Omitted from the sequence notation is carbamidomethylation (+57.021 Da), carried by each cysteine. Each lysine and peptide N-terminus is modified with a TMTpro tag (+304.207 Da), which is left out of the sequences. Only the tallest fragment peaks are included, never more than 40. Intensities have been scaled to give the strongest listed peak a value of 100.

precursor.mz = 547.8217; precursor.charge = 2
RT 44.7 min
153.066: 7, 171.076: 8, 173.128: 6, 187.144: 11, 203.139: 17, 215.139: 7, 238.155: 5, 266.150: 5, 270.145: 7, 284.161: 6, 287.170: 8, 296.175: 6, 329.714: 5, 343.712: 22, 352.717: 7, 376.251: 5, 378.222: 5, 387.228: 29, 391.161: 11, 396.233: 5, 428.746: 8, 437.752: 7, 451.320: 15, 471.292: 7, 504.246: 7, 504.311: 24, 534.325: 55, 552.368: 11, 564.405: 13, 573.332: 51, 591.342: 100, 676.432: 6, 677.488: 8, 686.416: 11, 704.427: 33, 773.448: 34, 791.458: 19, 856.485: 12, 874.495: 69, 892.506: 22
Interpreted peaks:
- int TL-CO, 187.144
- y2, 203.139
- int TL, 215.139
- b1, 376.251
- b3, 504.311
- b4-H2O, 573.332
- b4, 591.342
- a5, 676.432
- b5-H2O, 686.416
- b5, 704.427
- b6-H2O, 773.448
- b6, 791.458
- b7-H2O, 874.495
- b7, 892.506
Proposed peptides:
1. AGASISTLA (confident)
Mods: only the fixed ones
Formula: C41[13C]7H84N10[15N]2O16
Error: -1.4 ppm
Cleavages seen: 6 of 8
From protein: Dynactin subunit 4 (Dctn4, Q8CBY8)
Location: 200-208
Protein's organism: Mus musculus
Neutral mass: 1093.629 Da

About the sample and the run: Taxonomy: Mus musculus. Sample conditions: extract: streptavidin-enriched biotinylated proteins; fraction: fraction 5. Cleavage enzyme: trypsin. For these spectra the fragmentation method was HCD.